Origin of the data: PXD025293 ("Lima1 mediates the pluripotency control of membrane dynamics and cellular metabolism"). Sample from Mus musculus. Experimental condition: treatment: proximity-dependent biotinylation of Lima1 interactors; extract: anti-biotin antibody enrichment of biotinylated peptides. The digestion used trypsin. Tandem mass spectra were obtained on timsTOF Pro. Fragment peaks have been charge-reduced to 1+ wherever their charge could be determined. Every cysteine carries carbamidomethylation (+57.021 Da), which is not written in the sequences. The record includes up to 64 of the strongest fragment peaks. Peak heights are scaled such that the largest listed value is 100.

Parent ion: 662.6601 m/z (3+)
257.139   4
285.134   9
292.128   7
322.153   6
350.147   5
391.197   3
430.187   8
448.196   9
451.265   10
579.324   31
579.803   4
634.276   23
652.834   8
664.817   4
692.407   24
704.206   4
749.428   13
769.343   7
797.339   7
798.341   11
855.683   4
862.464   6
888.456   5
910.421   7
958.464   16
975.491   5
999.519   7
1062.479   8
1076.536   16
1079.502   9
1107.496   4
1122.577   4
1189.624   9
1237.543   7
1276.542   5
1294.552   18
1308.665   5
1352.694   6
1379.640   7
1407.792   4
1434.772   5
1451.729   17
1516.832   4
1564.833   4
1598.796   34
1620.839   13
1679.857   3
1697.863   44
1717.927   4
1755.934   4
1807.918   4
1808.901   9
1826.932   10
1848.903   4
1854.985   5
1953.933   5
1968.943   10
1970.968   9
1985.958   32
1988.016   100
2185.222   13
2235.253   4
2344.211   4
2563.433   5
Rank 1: HFYWYLTN(-17.03)EGIQYLR
Confidence in the match: 0.35
Measured neutral mass: 1984.958 Da
Fragment annotation:
- 1985.958: p
- 579.324: y4
- 692.407: y5
- 634.276: b4
- 1294.552: b10
- 1076.536: y9
- 958.464: y8-NH3
- 749.428: y6
- 451.265: y3
- 448.196: b3
- 285.134: b2
- 1189.624: y10
- 430.187: b3-H2O
- 769.343: a5
- 797.339: b5
- 910.421: b6
- 1237.543: b9
- 1352.694: y11
- 1276.542: b10-H2O
- 975.491: y8
- 257.139: a2
- 1848.903: y14